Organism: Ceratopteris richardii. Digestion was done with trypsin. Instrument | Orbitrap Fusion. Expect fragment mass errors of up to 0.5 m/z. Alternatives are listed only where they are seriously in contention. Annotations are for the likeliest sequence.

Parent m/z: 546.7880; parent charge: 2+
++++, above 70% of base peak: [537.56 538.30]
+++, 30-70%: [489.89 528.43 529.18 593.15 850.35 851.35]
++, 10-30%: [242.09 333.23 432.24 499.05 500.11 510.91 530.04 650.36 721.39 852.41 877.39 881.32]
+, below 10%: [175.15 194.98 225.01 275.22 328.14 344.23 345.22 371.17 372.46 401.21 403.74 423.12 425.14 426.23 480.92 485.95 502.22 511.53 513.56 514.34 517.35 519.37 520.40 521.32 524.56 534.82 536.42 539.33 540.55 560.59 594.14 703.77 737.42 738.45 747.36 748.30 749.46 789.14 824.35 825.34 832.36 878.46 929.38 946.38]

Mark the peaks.
* 194.98 = b2-NH3
* 275.22 = y3
* 328.14 = a4
* 425.14 = b5-H2O
* 426.23 = b5-NH3
* 432.24 = y9-H2O^2+
* 489.89 = y10^2+
* 650.36 = y6
* 737.42 = y7
* 738.45 = y7 iso1
* 824.35 = y8
* 881.32 = y9
* 929.38 = b10-NH3
* 946.38 = b10

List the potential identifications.
NPGSSIYVGAK
Match confidence: 99%
Other candidates: -

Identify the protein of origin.
Alanine--tRNA ligase (KP509_17G026800, A0A8T2SWV6), residues 575 to 585.

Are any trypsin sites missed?
Count: 0.

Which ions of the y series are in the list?
y3, y6, y7, y8, y9 and y10.